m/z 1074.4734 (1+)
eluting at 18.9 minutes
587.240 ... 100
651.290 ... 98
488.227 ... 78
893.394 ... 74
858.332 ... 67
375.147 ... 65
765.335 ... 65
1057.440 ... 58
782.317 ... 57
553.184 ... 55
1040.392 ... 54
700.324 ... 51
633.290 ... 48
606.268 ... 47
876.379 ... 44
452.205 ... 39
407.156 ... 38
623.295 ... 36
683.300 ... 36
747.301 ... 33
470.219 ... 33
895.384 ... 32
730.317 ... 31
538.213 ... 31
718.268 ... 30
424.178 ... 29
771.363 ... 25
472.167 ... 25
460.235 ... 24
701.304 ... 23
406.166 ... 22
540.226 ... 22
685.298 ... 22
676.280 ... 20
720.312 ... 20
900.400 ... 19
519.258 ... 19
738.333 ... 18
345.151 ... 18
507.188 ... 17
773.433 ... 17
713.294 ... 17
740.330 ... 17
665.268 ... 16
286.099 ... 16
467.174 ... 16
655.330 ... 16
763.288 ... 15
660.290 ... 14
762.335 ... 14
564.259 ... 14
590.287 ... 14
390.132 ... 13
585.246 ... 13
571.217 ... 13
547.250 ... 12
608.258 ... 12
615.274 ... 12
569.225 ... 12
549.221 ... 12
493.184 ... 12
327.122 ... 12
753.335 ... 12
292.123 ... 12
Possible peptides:
- SSEALYNQY | near certain, 99%
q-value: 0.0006
Protein match: KIF-binding protein (KIFBP, Q96EK5)
Residues: 164-172
Species: Homo sapiens
Neutral mass: 1073.466 Da
Order not fixed by the main ion series: none
Peak assignments:
587.240 ... 100 [y4+]
651.290 ... 98 [b6+]
488.227 ... 78 [b5+]
893.394 ... 74 [b8+]
858.332 ... 67 [unknown]
375.147 ... 65 [b4+]
765.335 ... 65 [b7+]
1057.440 ... 58 [prec-NH3+]
782.317 ... 57 [unknown]
553.184 ... 55 [unknown]
1040.392 ... 54 [unknown]
700.324 ... 51 [y5+]
633.290 ... 48 [b6-H2O+]
606.268 ... 47 [unknown]
876.379 ... 44 [unknown]
452.205 ... 39 [unknown]
407.156 ... 38 [unknown]
623.295 ... 36 [a6+]
683.300 ... 36 [y5-NH3+]
747.301 ... 33 [unknown]
470.219 ... 33 [b5-H2O+]
895.384 ... 32 [unknown]
730.317 ... 31 [unknown]
538.213 ... 31 [unknown]
718.268 ... 30 [unknown]
424.178 ... 29 [y3+]
771.363 ... 25 [y6+]
472.167 ... 25 [unknown]
460.235 ... 24 [a5+]
701.304 ... 23 [unknown]
406.166 ... 22 [y3-H2O+]
540.226 ... 22 [unknown]
685.298 ... 22 [unknown]
676.280 ... 20 [unknown]
720.312 ... 20 [unknown]
900.400 ... 19 [y7+]
519.258 ... 19 [LYNQ internal]
738.333 ... 18 [unknown]
345.151 ... 18 [unknown]
507.188 ... 17 [unknown]
773.433 ... 17 [unknown]
713.294 ... 17 [unknown]
740.330 ... 17 [unknown]
665.268 ... 16 [unknown]
286.099 ... 16 [unknown]
467.174 ... 16 [unknown]
655.330 ... 16 [unknown]
763.288 ... 15 [unknown]
660.290 ... 14 [unknown]
762.335 ... 14 [unknown]
564.259 ... 14 [unknown]
590.287 ... 14 [unknown]
390.132 ... 13 [unknown]
585.246 ... 13 [unknown]
571.217 ... 13 [unknown]
547.250 ... 12 [unknown]
608.258 ... 12 [unknown]
615.274 ... 12 [unknown]
569.225 ... 12 [y4-H2O+]
549.221 ... 12 [unknown]
493.184 ... 12 [unknown]
327.122 ... 12 [unknown]
753.335 ... 12 [unknown]
292.123 ... 12 [y2-H2O+]

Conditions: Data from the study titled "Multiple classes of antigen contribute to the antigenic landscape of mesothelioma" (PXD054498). Sample species: Homo sapiens. Recorded for this sample: material: pleural effusion cells; clinical group: epithelioid malignant pleural mesothelioma; extract: HLA class I peptides (W6/32 immunoprecipitation). Digestion protocol: none (no protease). The measurements were made on Bruker Daltonics timsTOF series.